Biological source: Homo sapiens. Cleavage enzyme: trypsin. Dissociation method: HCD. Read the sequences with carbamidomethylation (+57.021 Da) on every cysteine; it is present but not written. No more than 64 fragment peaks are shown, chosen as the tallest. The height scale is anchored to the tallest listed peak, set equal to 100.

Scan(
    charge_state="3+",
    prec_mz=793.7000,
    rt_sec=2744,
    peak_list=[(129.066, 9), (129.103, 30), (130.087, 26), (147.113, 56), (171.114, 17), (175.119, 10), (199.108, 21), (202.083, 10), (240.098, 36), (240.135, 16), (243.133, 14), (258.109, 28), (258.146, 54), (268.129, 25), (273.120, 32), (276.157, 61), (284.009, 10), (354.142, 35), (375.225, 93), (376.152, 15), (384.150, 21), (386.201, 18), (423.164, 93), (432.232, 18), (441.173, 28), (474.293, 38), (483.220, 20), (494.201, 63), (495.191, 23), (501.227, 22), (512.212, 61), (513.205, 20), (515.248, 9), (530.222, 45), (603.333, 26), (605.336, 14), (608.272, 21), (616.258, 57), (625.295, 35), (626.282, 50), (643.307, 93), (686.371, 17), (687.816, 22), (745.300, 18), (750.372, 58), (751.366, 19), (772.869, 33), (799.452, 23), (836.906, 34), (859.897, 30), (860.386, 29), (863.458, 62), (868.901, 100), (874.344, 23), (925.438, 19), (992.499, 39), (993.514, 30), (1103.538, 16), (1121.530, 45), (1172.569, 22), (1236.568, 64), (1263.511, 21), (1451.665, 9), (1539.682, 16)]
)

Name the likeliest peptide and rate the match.
* EQNSALPTSSQDEELM(ox)EVVEK (99%)

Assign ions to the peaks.
y1-H2O at 129.10, y1-NH3 at 130.09, y1 at 147.11, internal PT-CO at 171.11, internal PT at 199.11, internal NS at 202.08, b2-H2O at 240.10, internal EL at 243.13, b2 at 258.11, y2-H2O at 258.15, internal NSA at 273.12, y2 at 276.16, b3-H2O at 354.14, y3 at 375.23, internal M(ox)EV at 376.15, internal NSAL at 386.20, y7 2+ at 432.23, b4-H2O at 441.17, y4 at 474.29, b5-H2O at 512.21, b5 at 530.22, y5 at 603.33, internal PTSSQD at 616.26, b6-H2O at 625.30, b6-NH3 at 626.28, b6 at 643.31, y6-CH4SO at 686.37, y6 at 750.37, y7-CH4SO at 799.45, y15-CH4SO 2+ at 836.91, y15-H2O 2+ at 859.90, y15-NH3 2+ at 860.39, y7 at 863.46, y15 2+ at 868.90, y16 2+ at 925.44, y8 at 992.50, y9-H2O at 1103.54, y10-CH4SO at 1172.57, y10 at 1236.57, y12 at 1451.67

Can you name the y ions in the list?
y1, y2, y3, y4, y5, y6, y7, y8, y10, y12, y15 and y16.

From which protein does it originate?
Serine/arginine repetitive matrix protein 2 (SRRM2, Q9UQ35), residues 1224 to 1244.